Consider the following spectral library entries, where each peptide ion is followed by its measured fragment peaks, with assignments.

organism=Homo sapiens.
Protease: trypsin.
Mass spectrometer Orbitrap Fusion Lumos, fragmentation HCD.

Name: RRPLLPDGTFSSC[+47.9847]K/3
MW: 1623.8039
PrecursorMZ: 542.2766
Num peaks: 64
120.0812 12 imm. F
129.1027 16 y1-H2O
130.0867 38 y1-NH3
147.1134 76 y1
199.1087 6
216.1353 11
248.1809 6
262.1783 13 b4^2+
280.0976 5 y2-H2O
298.1083 81 y2
303.1680 8
304.7230 41
313.2113 5 b2
318.7206 52 b5^2+
367.1303 8 y3-H2O
375.7608 5
385.1410 52 y3
388.7687 5
419.1256 6
424.7612 100 b7^2+
436.1521 7
437.1366 8
453.2722 14 b8^2+
454.1628 8 y4-H2O
472.1736 55 y4
481.7852 10
489.7988 18
494.7910 12 b9-H2O^2+
503.7965 43 b9^2+
506.3229 8 b4-NH3
508.9504 8
514.9543 33
530.2714 8
536.2753 21 parent-H2O^3+
554.3278 5
555.3195 8
563.3336 53
568.3258 11 b10-H2O^2+
577.3312 67 b10^2+
597.8444 5
598.3427 6
598.8482 6
605.8419 6
606.8496 20
611.8419 26 b11-H2O^2+
619.2431 17 y5
619.4077 16 b5-NH3
620.8475 44 b11^2+
636.4350 10 b5
641.3611 8
646.3529 5
649.3588 4
650.3664 25
655.3586 21 b12-H2O^2+
664.3645 35 b12^2+
676.8797 18
685.8849 83
689.8692 7
698.8749 17
759.3026 4 y7-H2O
777.3129 8 y7
971.3829 6 y9-H2O
989.3929 17 y9
989.5663 4 b9-NH3
How sure: 0.90

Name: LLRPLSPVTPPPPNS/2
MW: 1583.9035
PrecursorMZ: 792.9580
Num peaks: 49
120.0808 5
122.4133 4
122.5643 3
127.6602 3
129.1024 9
130.0867 5
133.3209 4
136.0760 23
145.3898 4
147.1130 14
169.1445 5
175.1194 14
178.2132 13
194.3909 4
195.1133 5 int. PP
202.0819 5 y2-H2O
212.1054 5 int. PN
262.1520 6
316.4087 6
317.1463 6 y3
335.2722 6
357.2522 17
367.1740 7
383.2797 10 b3
396.2033 7
414.2003 46 y4
444.2827 13
480.2592 9
480.3063 6 b9-H2O^2+
511.2539 47 y5
528.8322 11 b10-H2O^2+
551.2585 5
577.8660 8
586.3671 8 b11^2+
608.3069 100 y6
674.6636 6
680.4510 7 b6
848.5743 7 a8
876.5751 9 b8
931.4398 6
933.5955 17
949.6235 17 a9
959.6102 25 b9-H2O
977.6200 79 b9
1012.6816 8
1030.6465 9
1074.6775 8 b10
1103.1840 6
1171.7236 9 b11
How sure: 0.99